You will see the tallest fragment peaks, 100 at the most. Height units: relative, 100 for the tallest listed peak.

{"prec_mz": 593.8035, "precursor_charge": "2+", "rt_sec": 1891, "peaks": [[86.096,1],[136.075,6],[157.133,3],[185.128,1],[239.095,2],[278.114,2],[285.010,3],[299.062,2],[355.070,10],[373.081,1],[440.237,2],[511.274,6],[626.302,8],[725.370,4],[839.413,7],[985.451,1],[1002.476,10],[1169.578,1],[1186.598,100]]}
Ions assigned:
y4: 440.237
y5: 511.274
y6: 626.302
y7: 725.370
y8: 839.413
y9: 1002.476
b2: 185.128
y9-NH3: 985.451
a2: 157.133
precursor: 1186.598
L/I immonium: 86.096
Y immonium: 136.075
Best hit: ALYNVDAGHRA, 99%
Monoisotopic mass: 1185.5891 Da | Share of listed intensity explained: 88% | Taxon: Homo sapiens | Precursor neutral mass: 1185.592 Da | Order not fixed by the main ion series: A1-L2, G8-A11

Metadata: Derived from Homo sapiens. Conditions of this sample: run type: fraction series; strain: SK-N-MC expressing HLA-A*02:01; material: cells; health: Ewing sarcoma; treatment: untreated; extract: HLA class I peptides (bb7.2 immunoprecipitation); fraction: 3. The peptides were analyzed without enzymatic digestion. Data acquired on Orbitrap Fusion.